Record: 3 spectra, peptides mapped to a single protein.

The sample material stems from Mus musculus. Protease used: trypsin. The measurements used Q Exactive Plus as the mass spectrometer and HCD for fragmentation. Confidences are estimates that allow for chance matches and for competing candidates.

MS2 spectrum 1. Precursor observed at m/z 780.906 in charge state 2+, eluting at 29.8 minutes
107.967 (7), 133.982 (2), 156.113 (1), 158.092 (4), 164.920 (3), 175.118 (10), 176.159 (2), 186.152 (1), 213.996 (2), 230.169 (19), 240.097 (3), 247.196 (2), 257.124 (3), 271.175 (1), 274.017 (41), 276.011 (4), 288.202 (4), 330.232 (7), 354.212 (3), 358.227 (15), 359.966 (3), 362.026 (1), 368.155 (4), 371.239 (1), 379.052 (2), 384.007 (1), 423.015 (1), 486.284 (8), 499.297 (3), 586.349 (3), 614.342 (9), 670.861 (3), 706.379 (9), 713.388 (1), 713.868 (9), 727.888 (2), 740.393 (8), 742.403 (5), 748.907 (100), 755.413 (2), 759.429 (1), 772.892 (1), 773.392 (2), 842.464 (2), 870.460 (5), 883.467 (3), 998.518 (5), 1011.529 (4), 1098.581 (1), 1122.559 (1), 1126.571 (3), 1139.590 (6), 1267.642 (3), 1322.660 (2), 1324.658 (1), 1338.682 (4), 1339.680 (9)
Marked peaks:
- 175.118: y1 +R
- 288.202: y2 +L
- 358.227: b1 +[+229.1629]-Q
- 486.284: b2 +Q
- 614.342: b3 +Q
- 742.403: b4 +Q
- 870.460: b5 +Q
- 998.518: b6 +Q
- 1126.571: b7 +Q
- 158.092: y1-NH3
- 271.175: y2-NH3
- 371.239: y3-CH4SO
- 499.297: y4-CH4SO
- 755.413: y6-CH4SO
- 883.467: y7-CH4SO
- 1011.529: y8-CH4SO
- 1139.590: y9-CH4SO
- 330.232: a1
- 586.349: a3
- 842.464: a5
- 1098.581: a7
- 748.907: precursor-CH4SO(2+)
- 230.169: cleaved tag
Possible peptides:
- [+229.1629]-QQQQQQQM[+15.9949]LR [very strong, 99%]

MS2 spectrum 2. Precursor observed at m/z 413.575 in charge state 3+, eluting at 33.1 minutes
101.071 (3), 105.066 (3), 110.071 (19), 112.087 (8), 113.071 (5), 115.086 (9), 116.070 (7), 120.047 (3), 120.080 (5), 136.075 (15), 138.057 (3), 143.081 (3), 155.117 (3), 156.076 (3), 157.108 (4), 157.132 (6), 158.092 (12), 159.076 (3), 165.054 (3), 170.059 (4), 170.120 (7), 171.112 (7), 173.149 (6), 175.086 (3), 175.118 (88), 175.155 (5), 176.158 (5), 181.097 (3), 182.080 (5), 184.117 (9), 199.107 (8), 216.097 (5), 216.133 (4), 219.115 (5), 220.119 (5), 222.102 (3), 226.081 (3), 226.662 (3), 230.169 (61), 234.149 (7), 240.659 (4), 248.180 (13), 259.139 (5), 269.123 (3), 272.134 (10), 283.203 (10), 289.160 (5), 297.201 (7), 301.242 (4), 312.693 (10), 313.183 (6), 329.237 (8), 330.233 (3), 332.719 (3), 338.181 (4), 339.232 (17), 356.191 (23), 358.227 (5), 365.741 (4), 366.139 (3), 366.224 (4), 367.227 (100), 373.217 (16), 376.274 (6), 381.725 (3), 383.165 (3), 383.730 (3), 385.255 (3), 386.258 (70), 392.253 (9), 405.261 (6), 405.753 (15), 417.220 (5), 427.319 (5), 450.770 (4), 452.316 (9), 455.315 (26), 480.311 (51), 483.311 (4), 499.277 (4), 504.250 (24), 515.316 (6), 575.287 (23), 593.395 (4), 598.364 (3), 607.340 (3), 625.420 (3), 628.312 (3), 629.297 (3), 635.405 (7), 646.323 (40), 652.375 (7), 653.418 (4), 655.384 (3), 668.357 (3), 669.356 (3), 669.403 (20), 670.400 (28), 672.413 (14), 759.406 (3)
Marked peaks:
- 175.118: y1 +R
- 289.160: y2 +N
- 417.220: y3 +Q
- 504.250: y4 +S
- 575.287: y5 +A
- 646.323: y6 +A
- 759.406: y7 +L
- 367.227: b1 +[+229.1629]-H
- 184.117: b1(2+)
- 480.311: b2 +L
- 240.659: b2(2+)
- 593.395: b3 +L
- 297.201: b3(2+)
- 332.719: b4(2+) +A
- 157.108: y1-H2O
- 158.092: y1-NH3
- 272.134: y2-NH3
- 628.312: y6-H2O
- 629.297: y6-NH3
- 339.232: a1
- 452.316: a2
- 115.086: int AA-CO
- 143.081: int AA
- 159.076: int AS
- 216.097: int SQ
- 101.071: imm. Q
- 110.071: imm. H
- 112.087: imm. R-NH3
- 230.169: cleaved tag
Possible peptides:
- [+229.1629]-HLLAASQNR [very strong, 99%]

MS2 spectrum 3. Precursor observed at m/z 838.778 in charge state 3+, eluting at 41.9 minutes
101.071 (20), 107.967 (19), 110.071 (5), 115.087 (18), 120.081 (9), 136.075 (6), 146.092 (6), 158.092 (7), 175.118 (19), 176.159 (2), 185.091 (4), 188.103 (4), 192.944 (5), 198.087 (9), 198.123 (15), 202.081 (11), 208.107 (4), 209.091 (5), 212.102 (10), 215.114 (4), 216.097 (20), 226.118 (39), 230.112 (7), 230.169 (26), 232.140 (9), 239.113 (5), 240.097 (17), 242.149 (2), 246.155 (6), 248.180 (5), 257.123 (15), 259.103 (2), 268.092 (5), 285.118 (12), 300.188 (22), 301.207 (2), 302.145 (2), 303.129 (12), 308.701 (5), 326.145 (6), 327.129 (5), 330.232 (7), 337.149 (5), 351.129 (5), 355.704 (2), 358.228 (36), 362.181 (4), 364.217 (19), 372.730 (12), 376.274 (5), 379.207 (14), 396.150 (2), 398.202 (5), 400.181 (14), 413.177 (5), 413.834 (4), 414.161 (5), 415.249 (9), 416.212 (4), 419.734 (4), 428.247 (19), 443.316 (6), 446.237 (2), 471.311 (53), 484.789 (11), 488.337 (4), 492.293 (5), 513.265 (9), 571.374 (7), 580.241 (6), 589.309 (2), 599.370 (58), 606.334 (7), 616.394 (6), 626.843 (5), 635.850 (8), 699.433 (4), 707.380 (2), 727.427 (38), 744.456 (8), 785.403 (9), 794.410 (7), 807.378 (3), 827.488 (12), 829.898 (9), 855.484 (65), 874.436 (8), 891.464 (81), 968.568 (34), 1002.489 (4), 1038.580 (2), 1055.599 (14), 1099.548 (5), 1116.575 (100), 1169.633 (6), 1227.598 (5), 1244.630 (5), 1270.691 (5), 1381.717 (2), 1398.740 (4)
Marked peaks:
- 175.118: y1 +R
- 232.140: y2 +G
- 379.207: y3 +F
- 492.293: y4 +I
- 606.334: y5 +N
- 707.380: y6 +T
- 794.410: y7 +S
- 891.464: y8 +P
- 446.237: y8(2+)
- 1116.575: y10 +PQ
- 1244.630: y11 +Q
- 358.228: b1 +[+229.1629]-Q
- 471.311: b2 +L
- 599.370: b3 +Q
- 727.427: b4 +Q
- 855.484: b5 +Q
- 968.568: b6 +L
- 1055.599: b7 +S
- 1169.633: b8 +N
- 1270.691: b9 +T
- 1398.740: b10 +Q
- 158.092: y1-NH3
- 215.114: y2-NH3
- 362.181: y3-NH3
- 589.309: y5-NH3
- 874.436: y8-NH3
- 1002.489: y9-NH3
- 1099.548: y10-NH3
- 1227.598: y11-NH3
- 1038.580: b7-NH3
- 1381.717: b10-NH3
- 330.232: a1
- 443.316: a2
- 571.374: a3
- 699.433: a4
- 827.488: a5
- 185.091: int PS
- 188.103: int NT-CO
- 198.087: int NT-H2O
- 198.123: int QP-CO
- 202.081: int SN
- 212.102: int TQ-H2O
- 216.097: int NT
- 226.118: int QP
- 230.112: int TQ
- 242.149: int LQ
- 257.123: int QQ
- 285.118: int SNT-H2O
- 303.129: int SNT
- 400.181: int PSTN
- 416.212: int LSNT
- 513.265: int PSTNI
- 101.071: imm. Q
- 120.081: imm. F
- 230.169: cleaved tag
Possible peptides:
- [+229.1629]-QLQQQLSNTQPQPSTNIFGR [very strong, 99%]

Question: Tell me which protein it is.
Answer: Mediator of RNA polymerase II transcription subunit 12 (Med12, A2AGH6).